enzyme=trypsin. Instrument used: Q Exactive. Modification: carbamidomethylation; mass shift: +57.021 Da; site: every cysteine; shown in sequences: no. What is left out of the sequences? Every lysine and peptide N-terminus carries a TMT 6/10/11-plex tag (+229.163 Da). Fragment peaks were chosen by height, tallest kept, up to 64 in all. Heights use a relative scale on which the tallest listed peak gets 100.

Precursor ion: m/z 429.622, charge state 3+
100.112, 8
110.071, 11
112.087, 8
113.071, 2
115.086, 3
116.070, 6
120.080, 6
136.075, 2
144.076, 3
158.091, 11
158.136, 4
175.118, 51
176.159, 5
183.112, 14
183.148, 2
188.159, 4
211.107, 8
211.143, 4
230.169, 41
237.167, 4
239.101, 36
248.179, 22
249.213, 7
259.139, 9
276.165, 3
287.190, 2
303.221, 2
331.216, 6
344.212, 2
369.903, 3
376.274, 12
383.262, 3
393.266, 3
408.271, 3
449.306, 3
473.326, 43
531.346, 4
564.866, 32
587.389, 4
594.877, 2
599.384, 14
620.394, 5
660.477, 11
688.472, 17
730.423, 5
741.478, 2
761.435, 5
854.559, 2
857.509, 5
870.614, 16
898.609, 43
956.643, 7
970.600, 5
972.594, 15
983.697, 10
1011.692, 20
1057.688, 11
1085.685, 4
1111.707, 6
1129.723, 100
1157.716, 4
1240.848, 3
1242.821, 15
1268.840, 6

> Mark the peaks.
y1 = 175.118, b4 = 898.609, intact tag = 230.169, b5 = 1011.692, b2 = 688.472, a4 = 870.614, y5 = 599.384, a2 = 660.477, y1-NH3 = 158.091, a5 = 983.697, y2-NH3 = 259.139, Imm-R-NH3 = 112.087, y6 = 956.643, b1 = 331.216, y2 = 276.165, b3++ = 393.266, a1 = 303.221

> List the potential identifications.
TKPLITR
Chance of being right: 99%

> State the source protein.
Cation-transporting P-type ATPase N-terminal domain-containing protein (NEMVEDRAFT_v1g166011, A7S3I0), residues 894 to 900.